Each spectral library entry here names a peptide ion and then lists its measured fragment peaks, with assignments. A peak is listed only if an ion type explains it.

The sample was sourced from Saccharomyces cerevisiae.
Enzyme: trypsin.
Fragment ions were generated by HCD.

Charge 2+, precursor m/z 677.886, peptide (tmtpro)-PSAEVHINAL
110.07 496 H immonium
158.09 15 internal-NA-CO
186.09 21 internal-NA
209.14 21 internal-VH-CO
223.15 48 internal-HI-CO
228.13 48 internal-IN
237.13 30 internal-VH
251.15 52 internal-HI
299.17 28 y3-H2O
305.21 50 intact tag
317.18 15 y3
350.22 20 internal-VHI
365.19 34 internal-HIN
436.23 22 internal-HINA
454.25 17 b6-H2O 2+
463.26 578 b6 2+
489.30 25 b2
519.80 87 b7 2+
542.33 16 b3-H2O
550.30 17 y5-NH3
560.34 69 b3
567.32 41 y5
576.82 171 b8 2+
612.34 50 b9 2+
661.38 40 a4
669.37 22 parent-NH3 2+
689.38 579 b4
760.45 107 a5
770.44 16 b5-H2O
788.45 999 b5
897.51 33 a6
925.50 91 b6
Estimated confidence: confident, 99%